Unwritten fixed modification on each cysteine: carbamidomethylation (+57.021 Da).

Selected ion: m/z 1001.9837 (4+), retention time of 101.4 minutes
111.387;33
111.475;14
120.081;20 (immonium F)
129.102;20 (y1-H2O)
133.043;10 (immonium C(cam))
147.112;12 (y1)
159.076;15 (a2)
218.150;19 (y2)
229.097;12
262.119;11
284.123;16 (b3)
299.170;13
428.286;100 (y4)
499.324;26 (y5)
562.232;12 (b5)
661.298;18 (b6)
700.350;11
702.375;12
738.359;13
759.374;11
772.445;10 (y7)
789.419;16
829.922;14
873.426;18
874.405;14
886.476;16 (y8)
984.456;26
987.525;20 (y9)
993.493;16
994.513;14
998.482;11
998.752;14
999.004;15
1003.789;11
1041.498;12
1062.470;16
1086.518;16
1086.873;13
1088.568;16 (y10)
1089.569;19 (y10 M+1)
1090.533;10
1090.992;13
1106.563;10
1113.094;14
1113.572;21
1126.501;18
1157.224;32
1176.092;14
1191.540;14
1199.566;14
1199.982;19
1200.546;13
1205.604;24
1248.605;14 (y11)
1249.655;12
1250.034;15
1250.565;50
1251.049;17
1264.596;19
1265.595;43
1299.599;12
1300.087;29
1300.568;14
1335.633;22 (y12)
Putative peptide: DAPMFVVGVN(deam)EHEYKPELDIISNASCTTNCLAPLAK, probability 0.35 or DAPMFVVGVNEHEYKPELDIISNASCTTNCLAPLAK isolated at M+1, probability 0.30 or DAPMFVVGVNEHEYKPELDIISN(deam)ASCTTNCLAPLAK, probability 0.15 or none of these, probability 0.20

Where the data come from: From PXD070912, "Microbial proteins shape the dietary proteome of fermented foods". Conditions of this sample: material: tempeh; extract: SDS lysate, S-Trap tryptic peptides. Digestion was done with trypsin. These are HCD spectra acquired on Orbitrap Exploris 480.